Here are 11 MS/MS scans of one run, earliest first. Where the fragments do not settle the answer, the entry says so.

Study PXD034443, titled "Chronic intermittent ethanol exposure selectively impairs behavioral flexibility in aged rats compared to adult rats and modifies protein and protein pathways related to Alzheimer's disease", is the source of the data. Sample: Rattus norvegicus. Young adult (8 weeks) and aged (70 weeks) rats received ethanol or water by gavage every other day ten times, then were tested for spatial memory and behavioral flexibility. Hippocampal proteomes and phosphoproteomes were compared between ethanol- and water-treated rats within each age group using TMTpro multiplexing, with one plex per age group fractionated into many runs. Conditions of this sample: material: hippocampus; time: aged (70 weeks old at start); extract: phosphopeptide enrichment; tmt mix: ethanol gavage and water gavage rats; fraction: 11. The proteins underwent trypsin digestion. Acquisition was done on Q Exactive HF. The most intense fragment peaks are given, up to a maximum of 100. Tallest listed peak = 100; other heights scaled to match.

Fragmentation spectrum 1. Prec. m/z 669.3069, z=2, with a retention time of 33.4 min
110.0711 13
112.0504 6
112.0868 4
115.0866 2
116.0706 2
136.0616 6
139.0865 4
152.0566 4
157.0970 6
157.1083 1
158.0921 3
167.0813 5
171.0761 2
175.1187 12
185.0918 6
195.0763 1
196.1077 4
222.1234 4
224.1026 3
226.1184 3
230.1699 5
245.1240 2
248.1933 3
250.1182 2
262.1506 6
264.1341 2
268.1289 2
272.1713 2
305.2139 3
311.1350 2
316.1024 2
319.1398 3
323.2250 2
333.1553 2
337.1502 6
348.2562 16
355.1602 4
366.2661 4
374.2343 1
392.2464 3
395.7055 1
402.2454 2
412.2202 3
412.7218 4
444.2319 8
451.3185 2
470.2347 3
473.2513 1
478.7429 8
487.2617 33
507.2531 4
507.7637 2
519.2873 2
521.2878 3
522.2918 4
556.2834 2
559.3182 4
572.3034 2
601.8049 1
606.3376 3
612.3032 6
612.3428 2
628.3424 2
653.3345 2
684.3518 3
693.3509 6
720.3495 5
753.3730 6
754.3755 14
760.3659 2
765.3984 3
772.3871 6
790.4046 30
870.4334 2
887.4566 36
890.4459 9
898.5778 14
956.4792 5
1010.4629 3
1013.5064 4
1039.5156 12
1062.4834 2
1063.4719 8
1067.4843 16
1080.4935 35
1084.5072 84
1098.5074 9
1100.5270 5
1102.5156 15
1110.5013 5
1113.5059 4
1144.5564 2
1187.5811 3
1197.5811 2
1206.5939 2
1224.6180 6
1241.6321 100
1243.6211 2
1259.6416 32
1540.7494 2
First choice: [TMTpro]-SEYS[Phospho]PQSR
Estimated probability: 0.90
Next best: none close
Marked peaks:
y1: 175.1187
y2: 262.1506
y4: 487.2617
b1: 392.2464
b2: 521.2878
b3: 684.3518
y1-18: 157.1083
y1-17: 158.0921
y2-17: 245.1240
y4-17: 470.2347
y5-98: 556.2834
b4-98: 753.3730
imm. R-17: 112.0868
cleaved tag: 305.2139

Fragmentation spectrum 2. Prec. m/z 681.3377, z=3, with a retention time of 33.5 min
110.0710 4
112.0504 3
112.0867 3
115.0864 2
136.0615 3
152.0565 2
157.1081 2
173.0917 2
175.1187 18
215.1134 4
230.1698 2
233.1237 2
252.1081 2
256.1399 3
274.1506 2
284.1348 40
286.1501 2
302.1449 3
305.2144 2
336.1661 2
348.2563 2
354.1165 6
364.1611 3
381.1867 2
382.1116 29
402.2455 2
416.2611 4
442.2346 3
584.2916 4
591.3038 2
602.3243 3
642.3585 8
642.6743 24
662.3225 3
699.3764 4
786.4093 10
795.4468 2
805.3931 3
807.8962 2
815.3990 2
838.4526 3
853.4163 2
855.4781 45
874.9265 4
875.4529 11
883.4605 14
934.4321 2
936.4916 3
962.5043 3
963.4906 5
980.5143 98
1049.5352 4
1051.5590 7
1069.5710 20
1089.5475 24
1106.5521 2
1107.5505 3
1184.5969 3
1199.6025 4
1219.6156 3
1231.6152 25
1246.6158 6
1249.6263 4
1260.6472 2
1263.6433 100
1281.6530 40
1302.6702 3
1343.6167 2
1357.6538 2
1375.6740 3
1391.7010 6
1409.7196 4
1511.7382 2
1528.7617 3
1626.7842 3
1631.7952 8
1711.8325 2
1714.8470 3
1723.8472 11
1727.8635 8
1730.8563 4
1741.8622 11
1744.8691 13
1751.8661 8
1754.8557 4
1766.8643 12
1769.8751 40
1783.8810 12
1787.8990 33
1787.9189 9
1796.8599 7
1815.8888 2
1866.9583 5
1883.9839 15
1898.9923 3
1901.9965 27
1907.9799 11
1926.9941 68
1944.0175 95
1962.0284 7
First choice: [TMTpro]-TES[Phospho]RDVDGRPEIQR
Estimated probability: 0.55
Next best: [TMTpro]-T[Phospho]ESRDVDGRPEIQR (0.45)
Marked peaks for the leading candidate:
y1: 175.1187
y3: 416.2611
y5: 642.3585
y7: 855.4781
y9: 1069.5710
y10: 1184.5969
y1-18: 157.1081
y2-17: 286.1501
y7-17: 838.4526
y9-18: 1051.5590
y10-17^2: 584.2916
y12-98: 1409.7196
b5-98: 875.4529
b7-98: 1089.5475
b9-98: 1302.6702
b11-98: 1528.7617
imm. R-17: 112.0867
cleaved tag: 305.2144

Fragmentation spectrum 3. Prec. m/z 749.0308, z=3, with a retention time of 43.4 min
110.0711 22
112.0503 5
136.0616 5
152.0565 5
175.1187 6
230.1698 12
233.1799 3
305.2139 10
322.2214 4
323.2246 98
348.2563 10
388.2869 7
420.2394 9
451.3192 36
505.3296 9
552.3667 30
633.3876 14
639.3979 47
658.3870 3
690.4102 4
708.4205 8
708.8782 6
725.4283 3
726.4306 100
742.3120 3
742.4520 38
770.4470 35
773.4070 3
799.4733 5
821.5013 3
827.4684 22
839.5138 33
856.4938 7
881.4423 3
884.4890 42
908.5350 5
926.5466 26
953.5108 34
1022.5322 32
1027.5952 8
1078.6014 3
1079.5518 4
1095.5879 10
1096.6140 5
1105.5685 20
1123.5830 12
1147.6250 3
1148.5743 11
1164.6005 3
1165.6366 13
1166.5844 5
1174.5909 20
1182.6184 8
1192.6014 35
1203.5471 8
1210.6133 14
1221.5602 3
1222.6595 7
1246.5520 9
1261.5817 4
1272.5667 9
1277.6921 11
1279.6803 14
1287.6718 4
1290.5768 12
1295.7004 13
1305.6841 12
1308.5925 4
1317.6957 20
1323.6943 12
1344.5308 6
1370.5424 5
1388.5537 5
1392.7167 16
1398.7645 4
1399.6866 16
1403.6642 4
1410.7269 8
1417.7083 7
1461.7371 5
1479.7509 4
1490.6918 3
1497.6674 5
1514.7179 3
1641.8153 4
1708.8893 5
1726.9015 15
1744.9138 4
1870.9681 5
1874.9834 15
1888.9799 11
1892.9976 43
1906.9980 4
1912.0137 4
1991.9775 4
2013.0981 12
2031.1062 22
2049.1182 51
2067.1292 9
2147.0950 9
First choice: [TMTpro]-ISQHGGS[Phospho]S[Phospho]TSLSSTK[TMTpro]
Estimated probability: 0.98
Next best: none close
Marked peaks:
y1: 451.3192
y2: 552.3667
y3: 639.3979
y4: 726.4306
y5: 839.5138
y6: 926.5466
y7: 1027.5952
b2: 505.3296
b3: 633.3876
b4: 770.4470
b5: 827.4684
b6: 884.4890
y4-18: 708.4205
y5-18: 821.5013
y6-18: 908.5350
y8-98: 1096.6140
y12-98: 1514.7179
b7-98: 953.5108
b9-98: 1221.5602
b10-98: 1308.5925
b10-18: 1388.5537
a4: 742.4520
a5: 799.4733
a6: 856.4938
imm. H: 110.0711
cleaved tag: 305.2139

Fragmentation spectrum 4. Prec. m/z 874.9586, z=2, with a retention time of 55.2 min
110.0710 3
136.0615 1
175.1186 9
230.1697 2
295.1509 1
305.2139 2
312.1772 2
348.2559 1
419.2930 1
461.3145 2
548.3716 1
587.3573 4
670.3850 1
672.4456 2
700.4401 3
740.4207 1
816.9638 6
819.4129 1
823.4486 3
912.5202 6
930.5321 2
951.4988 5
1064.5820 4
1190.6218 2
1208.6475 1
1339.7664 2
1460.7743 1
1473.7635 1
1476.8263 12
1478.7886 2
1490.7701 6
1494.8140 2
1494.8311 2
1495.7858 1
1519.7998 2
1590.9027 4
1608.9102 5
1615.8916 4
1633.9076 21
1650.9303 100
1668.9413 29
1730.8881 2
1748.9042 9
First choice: [TMTpro]-RGS[Phospho]LPDNSILHR
Estimated probability: 0.99
Next best: none close
Marked peaks:
y1: 175.1186
y2: 312.1772
y8: 951.4988
y9: 1064.5820
b1: 461.3145
y2-17: 295.1509
y11-98: 1190.6218
b3-98: 587.3573
b4-98: 700.4401
b6-98: 912.5202
b10-98: 1339.7664
b10-98^2: 670.3850
b11-98: 1476.8263
precursor: 1748.9042
imm. H: 110.0710
cleaved tag: 305.2139

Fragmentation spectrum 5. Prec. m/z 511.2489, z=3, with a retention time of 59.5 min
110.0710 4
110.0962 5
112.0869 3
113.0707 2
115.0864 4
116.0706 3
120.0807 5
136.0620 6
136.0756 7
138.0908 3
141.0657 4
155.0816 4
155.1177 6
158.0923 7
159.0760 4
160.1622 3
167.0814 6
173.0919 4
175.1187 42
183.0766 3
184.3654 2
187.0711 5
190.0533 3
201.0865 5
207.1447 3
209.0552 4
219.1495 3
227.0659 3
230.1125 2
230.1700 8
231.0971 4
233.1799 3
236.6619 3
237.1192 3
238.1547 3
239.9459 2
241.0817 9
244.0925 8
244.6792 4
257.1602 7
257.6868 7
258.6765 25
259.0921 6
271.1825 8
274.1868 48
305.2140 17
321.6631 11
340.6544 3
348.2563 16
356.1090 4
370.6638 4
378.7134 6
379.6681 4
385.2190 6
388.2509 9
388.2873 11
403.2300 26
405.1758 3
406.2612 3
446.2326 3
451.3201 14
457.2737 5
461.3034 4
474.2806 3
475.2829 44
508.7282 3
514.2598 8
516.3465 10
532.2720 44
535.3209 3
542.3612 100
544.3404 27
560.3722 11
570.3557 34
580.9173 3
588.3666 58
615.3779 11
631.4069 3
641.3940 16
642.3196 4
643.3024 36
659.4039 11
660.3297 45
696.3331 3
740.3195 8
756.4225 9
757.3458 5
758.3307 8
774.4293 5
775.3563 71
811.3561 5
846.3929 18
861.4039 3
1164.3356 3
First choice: [TMTpro]-TS[Phospho]LADQEEVR
Estimated probability: 0.98
Next best: none close
Marked peaks:
y1: 175.1187
y2: 274.1868
y3: 403.2300
y4: 532.2720
y5: 660.3297
y6: 775.3563
y7: 846.3929
b1: 406.2612
y1-17: 158.0923
y2-17: 257.1602
y3-18: 385.2190
y4-18: 514.2598
y5-18: 642.3196
y5-17: 643.3024
y5-18^2: 321.6631
y6-18: 757.3458
y6-17: 758.3307
y6-17^2: 379.6681
b2-98: 475.2829
b3-98: 588.3666
b4-98: 659.4039
b5-98: 774.4293
int AD-28: 159.0760
int AD: 187.0711
int EE-28: 231.0971
int EE-18: 241.0817
int DQ: 244.0925
int EE: 259.0921
imm. R-17: 112.0869
cleaved tag: 305.2140

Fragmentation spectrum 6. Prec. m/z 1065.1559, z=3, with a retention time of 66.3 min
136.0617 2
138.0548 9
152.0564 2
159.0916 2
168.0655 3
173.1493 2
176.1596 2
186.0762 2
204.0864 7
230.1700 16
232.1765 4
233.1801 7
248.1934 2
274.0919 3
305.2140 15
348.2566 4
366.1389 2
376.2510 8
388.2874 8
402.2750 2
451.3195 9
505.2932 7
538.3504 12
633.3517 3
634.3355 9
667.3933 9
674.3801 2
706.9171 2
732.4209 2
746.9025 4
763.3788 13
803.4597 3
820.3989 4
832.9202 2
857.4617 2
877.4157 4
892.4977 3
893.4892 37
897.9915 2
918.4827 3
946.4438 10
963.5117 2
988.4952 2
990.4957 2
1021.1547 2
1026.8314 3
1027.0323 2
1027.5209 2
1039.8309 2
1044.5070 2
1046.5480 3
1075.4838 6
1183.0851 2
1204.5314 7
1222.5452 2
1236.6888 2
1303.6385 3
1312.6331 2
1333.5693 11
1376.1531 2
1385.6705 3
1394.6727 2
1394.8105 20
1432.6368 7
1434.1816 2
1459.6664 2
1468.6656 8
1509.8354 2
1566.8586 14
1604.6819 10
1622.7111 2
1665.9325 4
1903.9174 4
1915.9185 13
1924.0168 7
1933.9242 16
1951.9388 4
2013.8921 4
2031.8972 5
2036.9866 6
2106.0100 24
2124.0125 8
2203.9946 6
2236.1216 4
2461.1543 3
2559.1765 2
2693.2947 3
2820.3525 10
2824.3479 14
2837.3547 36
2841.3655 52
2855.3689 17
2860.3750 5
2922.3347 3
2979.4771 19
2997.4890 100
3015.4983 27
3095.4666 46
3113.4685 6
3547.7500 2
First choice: [TMTpro]-AEEEGGS[Phospho]EEEVGDK[TMTpro]S[Phospho]PQESK[TMTpro]
Estimated probability: 0.99
Next best: none close
Marked peaks:
y1: 451.3195
y2: 538.3504
y3: 667.3933
y5: 892.4977
b1: 376.2510
b2: 505.2932
b3: 634.3355
b4: 763.3788
b5: 820.3989
b6: 877.4157
b7-98: 946.4438
b8-98: 1075.4838
b9-98: 1204.5314
b10-98: 1333.5693
b11-98: 1432.6368
b13-98: 1604.6819
b14-98: 2036.9866
b15-98: 2203.9946
a1: 348.2566
cleaved tag: 305.2140

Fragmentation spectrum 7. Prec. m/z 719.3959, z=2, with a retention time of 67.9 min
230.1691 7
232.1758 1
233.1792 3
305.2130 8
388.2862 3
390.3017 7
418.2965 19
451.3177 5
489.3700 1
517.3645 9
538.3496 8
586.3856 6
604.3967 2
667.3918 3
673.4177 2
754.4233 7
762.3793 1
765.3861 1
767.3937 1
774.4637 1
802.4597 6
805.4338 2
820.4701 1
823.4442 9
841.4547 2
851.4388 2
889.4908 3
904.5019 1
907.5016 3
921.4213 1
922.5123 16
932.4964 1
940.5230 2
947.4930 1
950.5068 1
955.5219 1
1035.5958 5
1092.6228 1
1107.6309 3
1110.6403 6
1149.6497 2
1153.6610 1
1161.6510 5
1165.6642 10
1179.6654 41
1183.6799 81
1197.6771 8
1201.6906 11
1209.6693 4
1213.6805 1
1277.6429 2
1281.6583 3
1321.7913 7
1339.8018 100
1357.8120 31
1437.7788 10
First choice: [TMTpro]-LVS[Phospho]SESK[TMTpro]
Estimated probability: 0.85
Next best: [TMTpro]-LVSS[Phospho]ESK[TMTpro] (0.10)
Marked peaks for the leading candidate:
y1: 451.3177
y2: 538.3496
y3: 667.3918
y4: 754.4233
y5: 921.4213
b1: 418.2965
b2: 517.3645
y5-98: 823.4442
y6-98: 922.5123
b3-98: 586.3856
b4-98: 673.4177
b5-98: 802.4597
b6-98: 889.4908
a1: 390.3017
a2: 489.3700
precursor: 1437.7788
cleaved tag: 305.2130

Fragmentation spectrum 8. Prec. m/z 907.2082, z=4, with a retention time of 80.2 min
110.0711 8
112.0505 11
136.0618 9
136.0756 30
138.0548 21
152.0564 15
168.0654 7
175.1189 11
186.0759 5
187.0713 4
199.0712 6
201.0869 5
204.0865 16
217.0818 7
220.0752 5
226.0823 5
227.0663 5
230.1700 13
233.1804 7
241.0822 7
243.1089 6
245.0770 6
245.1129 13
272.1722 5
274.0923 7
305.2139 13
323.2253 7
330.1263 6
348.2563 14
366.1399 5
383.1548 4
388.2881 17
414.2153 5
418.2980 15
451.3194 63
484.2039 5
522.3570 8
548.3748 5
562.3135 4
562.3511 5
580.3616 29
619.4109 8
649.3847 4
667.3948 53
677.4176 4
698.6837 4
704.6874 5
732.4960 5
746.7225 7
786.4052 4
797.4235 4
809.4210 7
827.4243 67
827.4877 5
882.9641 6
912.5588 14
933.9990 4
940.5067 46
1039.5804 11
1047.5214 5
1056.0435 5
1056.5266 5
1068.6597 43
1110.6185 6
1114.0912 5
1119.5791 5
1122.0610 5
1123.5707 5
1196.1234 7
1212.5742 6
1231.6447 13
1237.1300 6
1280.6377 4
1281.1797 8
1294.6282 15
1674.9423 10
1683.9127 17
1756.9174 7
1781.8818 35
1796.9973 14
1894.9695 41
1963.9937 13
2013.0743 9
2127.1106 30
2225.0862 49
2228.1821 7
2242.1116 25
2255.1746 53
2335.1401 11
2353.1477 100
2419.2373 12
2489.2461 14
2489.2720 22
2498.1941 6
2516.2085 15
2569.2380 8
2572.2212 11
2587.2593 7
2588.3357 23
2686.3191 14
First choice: [TMTpro]-RRPVSVS[Phospho]PSSSQEISENQYAVIC[Carbamidomethyl]SEK[TMTpro]
Estimated probability: 0.70
Next best: [TMTpro]-RRPVSVSPSSS[Phospho]QEISENQYAVIC[Carbamidomethyl]SEK[TMTpro] (0.10); [TMTpro]-RRPVSVSPSS[Phospho]SQEISENQYAVIC[Carbamidomethyl]SEK[TMTpro] (0.10); none of these (0.10)
Marked peaks for the leading candidate:
y1: 451.3194
y2: 580.3616
y3: 667.3948
y4: 827.4243
y4^2: 414.2153
y5: 940.5067
y6: 1039.5804
y7: 1110.6185
b13: 1781.8818
b14: 1894.9695
b17: 2225.0862
b18: 2353.1477
b19: 2516.2085
b20: 2587.2593
b21: 2686.3191
y2-18: 562.3511
y3-18: 649.3847
y4-18: 809.4210
b7-98: 1068.6597
b13-98: 1683.9127
b14-98: 1796.9973
b15-18: 1963.9937
b16-98: 2013.0743
b16-17^2: 1047.5214
b17-98: 2127.1106
b18-98: 2255.1746
b18-18: 2335.1401
b19-18: 2498.1941
b20-98: 2489.2720
b20-18: 2569.2380
b21-98: 2588.3357
int SE-18: 199.0712
int SE: 217.0818
int NQ: 243.1089
imm. Y: 136.0756
cleaved tag: 305.2139

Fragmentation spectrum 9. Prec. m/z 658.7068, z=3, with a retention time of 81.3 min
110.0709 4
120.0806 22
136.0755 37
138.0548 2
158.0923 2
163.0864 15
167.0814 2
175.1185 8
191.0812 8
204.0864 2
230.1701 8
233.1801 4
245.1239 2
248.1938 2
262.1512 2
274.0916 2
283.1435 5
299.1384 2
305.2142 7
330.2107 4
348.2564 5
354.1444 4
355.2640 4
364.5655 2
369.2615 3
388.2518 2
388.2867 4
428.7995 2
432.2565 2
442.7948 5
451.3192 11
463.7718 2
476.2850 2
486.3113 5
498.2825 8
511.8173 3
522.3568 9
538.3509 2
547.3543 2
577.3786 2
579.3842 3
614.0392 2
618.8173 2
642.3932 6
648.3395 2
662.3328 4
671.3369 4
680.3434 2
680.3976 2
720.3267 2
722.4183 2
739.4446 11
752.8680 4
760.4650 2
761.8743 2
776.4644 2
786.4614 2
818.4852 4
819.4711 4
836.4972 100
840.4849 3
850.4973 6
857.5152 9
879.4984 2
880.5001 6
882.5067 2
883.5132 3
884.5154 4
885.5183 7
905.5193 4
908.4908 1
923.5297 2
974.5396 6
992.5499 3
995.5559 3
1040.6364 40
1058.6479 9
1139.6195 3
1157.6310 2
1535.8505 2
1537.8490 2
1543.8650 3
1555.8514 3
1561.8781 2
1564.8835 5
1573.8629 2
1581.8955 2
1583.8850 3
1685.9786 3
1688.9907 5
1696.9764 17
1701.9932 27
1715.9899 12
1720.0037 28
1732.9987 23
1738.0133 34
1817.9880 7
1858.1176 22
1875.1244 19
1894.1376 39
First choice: [TMTpro]-K[TMTpro]FSS[Phospho]PPPLAVSR
Estimated probability: 0.95
Next best: none close
Marked peaks:
y1: 175.1185
y2: 262.1512
y4: 432.2565
y6: 642.3932
y7: 739.4446
y8: 836.4972
b1^2: 369.2615
b2^2: 442.7948
b3^2: 486.3113
y1-17: 158.0923
y2-17: 245.1239
y7-17: 722.4183
y8-18: 818.4852
y8-17: 819.4711
y9-98: 905.5193
y10-98: 992.5499
y11-98: 1139.6195
b4-98: 1040.6364
int PPPLA: 476.2850
imm. F: 120.0806
cleaved tag: 305.2142

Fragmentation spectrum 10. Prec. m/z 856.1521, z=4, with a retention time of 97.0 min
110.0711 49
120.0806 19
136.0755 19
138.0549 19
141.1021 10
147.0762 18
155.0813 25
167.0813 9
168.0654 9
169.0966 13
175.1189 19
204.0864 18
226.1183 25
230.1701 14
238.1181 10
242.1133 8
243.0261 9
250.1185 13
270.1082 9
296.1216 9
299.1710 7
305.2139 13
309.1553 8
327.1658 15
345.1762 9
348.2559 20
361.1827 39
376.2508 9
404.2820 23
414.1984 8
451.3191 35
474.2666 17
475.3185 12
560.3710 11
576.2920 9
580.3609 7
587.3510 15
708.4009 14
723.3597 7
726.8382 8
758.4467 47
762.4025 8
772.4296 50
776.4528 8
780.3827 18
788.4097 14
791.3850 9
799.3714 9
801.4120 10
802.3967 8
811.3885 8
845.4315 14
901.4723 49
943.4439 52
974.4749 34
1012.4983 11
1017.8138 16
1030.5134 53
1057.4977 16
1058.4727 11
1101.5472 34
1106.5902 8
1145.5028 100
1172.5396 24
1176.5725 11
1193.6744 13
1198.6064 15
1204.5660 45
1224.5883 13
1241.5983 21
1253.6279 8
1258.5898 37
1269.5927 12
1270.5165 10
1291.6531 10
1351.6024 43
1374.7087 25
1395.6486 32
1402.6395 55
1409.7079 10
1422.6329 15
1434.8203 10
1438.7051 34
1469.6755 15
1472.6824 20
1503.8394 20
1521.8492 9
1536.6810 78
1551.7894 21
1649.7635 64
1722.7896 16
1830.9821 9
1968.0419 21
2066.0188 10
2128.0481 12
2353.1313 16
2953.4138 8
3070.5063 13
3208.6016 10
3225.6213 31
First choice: [TMTpro]-AS[Phospho]SK[TMTpro]NDLQS[Phospho]PTEHISDYGFGGVMGR
Estimated probability: 0.65
Next best: [TMTpro]-ASS[Phospho]K[TMTpro]NDLQS[Phospho]PTEHISDYGFGGVMGR (0.30)
Marked peaks for the leading candidate:
y1: 175.1189
y6: 576.2920
y7: 723.3597
y8: 780.3827
y9: 943.4439
y10: 1058.4727
y11: 1145.5028
y12: 1258.5898
y13: 1395.6486
y16: 1722.7896
b1: 376.2508
b6: 1291.6531
b6-98: 1193.6744
b8-98: 1434.8203
b9-98^2: 801.4120
b13-98: 2066.0188
a1: 348.2559
imm. H: 110.0711
imm. F: 120.0806
imm. Y: 136.0755
cleaved tag: 305.2139

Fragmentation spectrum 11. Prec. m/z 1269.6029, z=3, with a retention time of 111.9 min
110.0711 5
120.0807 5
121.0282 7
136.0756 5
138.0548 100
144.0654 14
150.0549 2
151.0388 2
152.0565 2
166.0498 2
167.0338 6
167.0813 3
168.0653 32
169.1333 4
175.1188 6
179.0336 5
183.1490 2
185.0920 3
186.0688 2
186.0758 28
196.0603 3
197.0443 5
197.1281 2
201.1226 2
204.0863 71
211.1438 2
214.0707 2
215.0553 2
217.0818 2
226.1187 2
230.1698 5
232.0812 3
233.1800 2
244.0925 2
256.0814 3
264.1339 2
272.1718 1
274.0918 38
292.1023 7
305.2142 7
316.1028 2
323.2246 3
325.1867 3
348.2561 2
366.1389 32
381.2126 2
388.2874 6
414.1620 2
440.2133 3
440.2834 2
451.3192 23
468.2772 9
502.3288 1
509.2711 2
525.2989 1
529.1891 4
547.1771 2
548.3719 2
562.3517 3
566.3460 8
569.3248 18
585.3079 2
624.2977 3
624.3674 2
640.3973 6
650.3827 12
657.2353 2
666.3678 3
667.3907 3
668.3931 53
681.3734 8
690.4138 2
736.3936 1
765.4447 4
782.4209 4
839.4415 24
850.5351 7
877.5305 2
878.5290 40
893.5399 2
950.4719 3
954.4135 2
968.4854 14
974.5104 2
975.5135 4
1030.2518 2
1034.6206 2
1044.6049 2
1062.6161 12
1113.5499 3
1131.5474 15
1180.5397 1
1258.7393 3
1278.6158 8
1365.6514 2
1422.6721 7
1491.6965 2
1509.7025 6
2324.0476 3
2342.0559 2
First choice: [TMTpro]-YTVPLPSPVQDSENLS[Phospho]GESGSFYEGTDDK[TMTpro]
Estimated probability: 0.55
Next best: [TMTpro]-YTVPLPSPVQDS[Phospho]ENLSGESGSFYEGTDDK[TMTpro] (0.40)
Marked peaks for the leading candidate:
y1: 451.3192
y2: 566.3460
y3: 681.3734
y4: 782.4209
y5: 839.4415
y6: 968.4854
y7: 1131.5474
y8: 1278.6158
y9: 1365.6514
y10: 1422.6721
y11: 1509.7025
b1: 468.2772
b2: 569.3248
b3: 668.3931
b4: 765.4447
b5: 878.5290
b7: 1062.6161
b9: 1258.7393
y6-18: 950.4719
y11-18: 1491.6965
b3-18: 650.3827
b7-18: 1044.6049
a1: 440.2834
a3: 640.3973
a5: 850.5351
a7: 1034.6206
int PVQ: 325.1867
int PSPV: 381.2126
int PVQD: 440.2133
int PSPVQ: 509.2711
int PSPVQD: 624.2977
imm. F: 120.0807
imm. Y: 136.0756
cleaved tag: 305.2142